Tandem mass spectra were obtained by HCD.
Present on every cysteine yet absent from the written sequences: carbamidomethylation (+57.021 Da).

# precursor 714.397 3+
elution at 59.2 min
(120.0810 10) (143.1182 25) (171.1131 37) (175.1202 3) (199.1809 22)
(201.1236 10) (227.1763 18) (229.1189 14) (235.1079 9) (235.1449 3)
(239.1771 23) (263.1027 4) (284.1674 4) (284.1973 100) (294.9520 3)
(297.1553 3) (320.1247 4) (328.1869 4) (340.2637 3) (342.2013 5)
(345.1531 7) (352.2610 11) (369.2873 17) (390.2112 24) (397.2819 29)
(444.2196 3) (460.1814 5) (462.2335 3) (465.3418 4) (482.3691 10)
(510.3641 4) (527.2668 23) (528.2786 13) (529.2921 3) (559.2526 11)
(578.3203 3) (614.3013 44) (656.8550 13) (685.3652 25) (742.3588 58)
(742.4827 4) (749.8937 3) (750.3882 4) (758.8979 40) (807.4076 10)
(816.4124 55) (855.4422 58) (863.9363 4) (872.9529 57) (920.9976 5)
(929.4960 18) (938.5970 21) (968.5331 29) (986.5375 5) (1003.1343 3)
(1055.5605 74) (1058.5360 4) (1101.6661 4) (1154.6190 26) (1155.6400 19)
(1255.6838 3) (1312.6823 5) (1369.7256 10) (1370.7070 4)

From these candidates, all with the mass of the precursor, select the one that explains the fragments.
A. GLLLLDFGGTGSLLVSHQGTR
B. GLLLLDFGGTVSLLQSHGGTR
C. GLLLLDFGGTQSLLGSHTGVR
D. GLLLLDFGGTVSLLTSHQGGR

Option B.

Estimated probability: 99%
Assigned peaks: 175.1202 [y1], 390.2112 [y4], 527.2668 [y5], 614.3013 [y6], 742.3588 [y7], 855.4422 [y8], 968.5331 [y9], 1055.5605 [y10], 528.2786 [y10^2], 1154.6190 [y11], 1255.6838 [y12], 1312.6823 [y13], 656.8550 [y13^2], 1369.7256 [y14], 685.3652 [y14^2], 758.8979 [y15^2], 816.4124 [y16^2], 872.9529 [y17^2], 929.4960 [y18^2], 171.1131 [b2], 284.1973 [b3], 397.2819 [b4], 510.3641 [b5], 749.8937 [y15-H2O^2], 750.3882 [y15-NH3^2], 807.4076 [y16-H2O^2], 863.9363 [y17-H2O^2], 920.9976 [y18-NH3^2], 1155.6400 [b12-H2O], 143.1182 [a2], 369.2873 [a4], 482.3691 [a5], 199.1809 [LL-CO internal], 201.1236 [TV internal], 227.1763 [LL internal], 229.1189 [LD internal], 235.1079 [DF-CO internal], 263.1027 [DF internal], 320.1247 [DFG internal], 342.2013 [LLD internal], 120.0810 [imm. F]